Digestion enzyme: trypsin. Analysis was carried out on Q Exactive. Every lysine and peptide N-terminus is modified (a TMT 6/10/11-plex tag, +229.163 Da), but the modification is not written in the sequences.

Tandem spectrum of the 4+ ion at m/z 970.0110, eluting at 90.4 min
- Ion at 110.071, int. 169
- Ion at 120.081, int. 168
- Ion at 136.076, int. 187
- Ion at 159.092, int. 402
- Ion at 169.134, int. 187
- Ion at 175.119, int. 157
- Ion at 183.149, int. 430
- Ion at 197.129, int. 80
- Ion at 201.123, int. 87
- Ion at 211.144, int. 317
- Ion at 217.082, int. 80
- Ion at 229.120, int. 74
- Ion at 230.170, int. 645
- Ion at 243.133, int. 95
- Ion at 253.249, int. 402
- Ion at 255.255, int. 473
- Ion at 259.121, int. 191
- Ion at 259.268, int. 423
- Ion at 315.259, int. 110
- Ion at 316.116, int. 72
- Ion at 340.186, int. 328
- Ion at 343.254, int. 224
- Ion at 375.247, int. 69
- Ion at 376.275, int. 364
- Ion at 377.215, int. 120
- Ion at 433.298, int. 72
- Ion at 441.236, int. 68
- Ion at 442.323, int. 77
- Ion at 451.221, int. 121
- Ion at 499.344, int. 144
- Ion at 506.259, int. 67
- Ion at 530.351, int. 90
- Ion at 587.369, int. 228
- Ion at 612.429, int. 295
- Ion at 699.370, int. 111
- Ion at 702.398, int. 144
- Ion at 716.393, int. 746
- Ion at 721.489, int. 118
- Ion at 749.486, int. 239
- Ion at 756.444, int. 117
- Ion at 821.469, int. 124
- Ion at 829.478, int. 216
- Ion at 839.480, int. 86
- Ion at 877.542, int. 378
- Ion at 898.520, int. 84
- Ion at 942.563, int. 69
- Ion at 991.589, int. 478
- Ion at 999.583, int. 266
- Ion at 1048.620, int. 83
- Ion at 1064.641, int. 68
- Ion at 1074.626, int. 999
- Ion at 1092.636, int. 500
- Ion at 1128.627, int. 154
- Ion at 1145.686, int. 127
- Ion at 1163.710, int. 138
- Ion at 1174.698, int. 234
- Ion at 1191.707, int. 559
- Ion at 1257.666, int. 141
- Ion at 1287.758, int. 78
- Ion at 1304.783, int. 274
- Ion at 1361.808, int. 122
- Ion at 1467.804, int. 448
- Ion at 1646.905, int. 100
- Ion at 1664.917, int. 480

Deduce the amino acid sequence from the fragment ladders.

Given a precursor m/z of 970.0110 and a charge of 4+, the neutral mass equals 3876.015 Da.

The y series is read from the C-terminus and starts from water plus a proton (19.018):
y1 175.119: +156.101 = R
y3 377.215: +202.096 = a gap that could be A + M, or C + V, or T + T
y4 506.259: +129.044 = E
y6 716.393: +210.134 = a gap that could be L/I + P
y7 829.478: +113.085 = L/I
y8 942.563: +113.085 = L/I
y9 999.583: +57.020 = G
y10 1128.627: +129.044 = E
y11 1257.666: +129.039 = E
y13 1467.804: +210.138 = a gap that could be L/I + P
Last y -> MH+ (whole peptide): 2409.22 = an unread stretch

b series, reading in from the N-terminus, initial value a proton (1.007):
b1 343.254: +342.247 = L/I with the terminal +229.16
b2 442.323: +99.069 = V
b3 499.344: +57.021 = G
b4 612.429: +113.085 = L/I
b5 749.486: +137.057 = H
b6 877.542: +128.056 = Q
b7 991.589: +114.047 = N
b8 1092.636: +101.047 = T
b9 1191.707: +99.071 = V
b10 1304.783: +113.076 = L/I
b11 1361.808: +57.025 = G
b ion 1664.917: +303.109 = an unread stretch

Across the two ladders, b 1664.917 to the complement of y 1467.804: 745.31 = an unread stretch

Partial sequence: LVGLHQNTVLG{303.109}{745.31}{210.138}EEGLL{210.134}E{202.096}R. L stands for leucine or isoleucine, which have the same mass.

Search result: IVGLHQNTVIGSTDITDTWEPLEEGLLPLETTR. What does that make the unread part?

303.109 Da is STD, whose residues add up to 303.107.
745.31 Da is ITDTWE, whose residues add up to 745.328.
210.138 Da is PL, whose residues add up to 210.137.
210.134 Da is PL, whose residues add up to 210.137.
202.096 Da is TT, whose residues add up to 202.095.
Peptide mass: 3876.036 Da (calculated).

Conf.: 90%
Ion assignments: {"175.119": "y1", "377.215": "y3", "506.259": "y4", "716.393": "y6", "829.478": "y7", "942.563": "y8", "999.583": "y9", "1128.627": "y10", "1257.666": "y11", "1467.804": "y13", "343.254": "b1", "442.323": "b2", "499.344": "b3", "612.429": "b4", "749.486": "b5", "375.247": "b5++", "877.542": "b6", "991.589": "b7", "1092.636": "b8", "1191.707": "b9", "1304.783": "b10", "1361.808": "b11", "1664.917": "b14", "699.370": "y6-NH3", "1074.626": "b8-H2O", "1287.758": "b10-NH3", "1646.905": "b14-H2O", "315.259": "a1", "721.489": "a5", "1064.641": "a8", "1163.710": "a9", "183.149": "int. PL-CO", "201.123": "int. TV", "211.144": "int. PL", "217.082": "int. TD", "229.120": "int. DI", "243.133": "int. LE", "316.116": "int. EEG", "340.186": "int. EPL", "441.236": "int. PLET", "110.071": "immonium H", "159.092": "immonium W", "230.170": "whole tag"}